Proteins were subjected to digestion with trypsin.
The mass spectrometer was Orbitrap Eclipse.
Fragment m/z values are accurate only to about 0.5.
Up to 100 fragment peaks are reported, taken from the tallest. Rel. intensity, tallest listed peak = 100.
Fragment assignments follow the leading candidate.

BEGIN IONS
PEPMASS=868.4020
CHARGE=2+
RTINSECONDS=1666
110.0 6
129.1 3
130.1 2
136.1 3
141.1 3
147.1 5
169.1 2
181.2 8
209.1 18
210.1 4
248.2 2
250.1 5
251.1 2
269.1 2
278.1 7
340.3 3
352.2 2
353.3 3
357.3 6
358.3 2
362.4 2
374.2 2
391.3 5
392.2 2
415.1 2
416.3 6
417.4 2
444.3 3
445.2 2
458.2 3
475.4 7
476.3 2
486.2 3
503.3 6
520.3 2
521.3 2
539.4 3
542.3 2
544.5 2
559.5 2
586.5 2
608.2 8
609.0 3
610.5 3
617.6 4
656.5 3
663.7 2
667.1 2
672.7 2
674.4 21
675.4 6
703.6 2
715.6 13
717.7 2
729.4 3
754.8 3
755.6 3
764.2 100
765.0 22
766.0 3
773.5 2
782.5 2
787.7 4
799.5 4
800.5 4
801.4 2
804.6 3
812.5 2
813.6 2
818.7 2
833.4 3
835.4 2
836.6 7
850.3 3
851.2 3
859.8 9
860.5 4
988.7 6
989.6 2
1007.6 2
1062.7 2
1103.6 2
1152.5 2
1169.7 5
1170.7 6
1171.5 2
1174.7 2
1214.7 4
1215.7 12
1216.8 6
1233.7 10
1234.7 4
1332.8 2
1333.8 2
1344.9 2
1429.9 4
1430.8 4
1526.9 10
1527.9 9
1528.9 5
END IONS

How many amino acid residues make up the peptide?
18 amino acid residues.

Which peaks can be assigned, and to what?
147.1 y1 +K, 362.4 y4 +GSA, 520.3 y6 +SA, 674.4 y8 +PG, 1007.6 y11 +M[Oxidation]SV, 1233.7 y13 +PE, 617.6 y13++, 169.1 b2 +AP, 340.3 b4 +GN, 729.4 b7 +YPE, 129.1 y1-H2O, 416.3 y5-NH3, 656.5 y8-H2O, 755.6 y9-H2O, 1215.7 y13-H2O, 209.1 b3-NH3, 486.2 b5-NH3, 141.1 a2, 475.4 a5, 859.8 parent-H2O++, 136.1 Imm-Y, 417.4 y5-NH3 13C, 675.4 y8 13C, 1234.7 y13 13C

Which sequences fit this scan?
APGNYPEM[Oxidation]SVPGSAGSAK 0.99

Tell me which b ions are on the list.
b2, b4 and b7.